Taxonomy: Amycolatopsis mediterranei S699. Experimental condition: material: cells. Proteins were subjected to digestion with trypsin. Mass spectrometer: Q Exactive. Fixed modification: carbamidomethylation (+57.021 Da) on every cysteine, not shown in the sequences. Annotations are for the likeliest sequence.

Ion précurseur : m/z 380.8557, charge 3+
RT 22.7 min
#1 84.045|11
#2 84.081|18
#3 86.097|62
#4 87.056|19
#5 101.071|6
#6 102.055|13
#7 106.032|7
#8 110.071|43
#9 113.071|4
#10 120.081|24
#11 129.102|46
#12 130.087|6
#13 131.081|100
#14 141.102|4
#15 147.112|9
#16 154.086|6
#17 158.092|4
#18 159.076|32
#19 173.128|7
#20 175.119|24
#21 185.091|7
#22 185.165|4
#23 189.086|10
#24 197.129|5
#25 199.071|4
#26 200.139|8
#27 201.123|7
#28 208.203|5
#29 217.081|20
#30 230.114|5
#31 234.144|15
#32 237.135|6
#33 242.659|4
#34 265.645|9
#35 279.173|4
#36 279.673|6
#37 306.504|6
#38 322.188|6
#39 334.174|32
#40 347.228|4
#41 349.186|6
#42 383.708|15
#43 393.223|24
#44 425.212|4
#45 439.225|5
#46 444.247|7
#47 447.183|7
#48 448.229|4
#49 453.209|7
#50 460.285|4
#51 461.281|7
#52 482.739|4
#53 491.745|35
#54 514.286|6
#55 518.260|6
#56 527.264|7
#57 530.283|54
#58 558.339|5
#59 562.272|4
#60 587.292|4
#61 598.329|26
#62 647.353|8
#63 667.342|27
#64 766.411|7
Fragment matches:
84.045  imm. E-H2O
102.055  imm. E
110.071  imm. H
120.081  imm. F
131.081  a_2
158.092  y_1-NH3
159.076  b_2
175.119  y_1
189.086  internal SE-CO
199.071  internal SE-H2O
217.081  internal SE
237.135  internal VH
265.645  y_4++
322.188  y_2
334.174  y_5++
383.708  y_6++
393.223  y_3
439.225  y_7-H2O++
448.229  y_7++
453.209  internal SEVH
482.739  y_8-H2O++
491.745  y_8++
518.260  y_9-H2O++
527.264  y_9++
530.283  y_4
667.342  y_5
766.411  y_6
Candidate sequences: {"SASEVHHAFR": "99%"}
Modifications: none; Precursor error: -1.7 ppm; Share of listed intensity explained: 60%; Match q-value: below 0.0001; Order taken from the database: none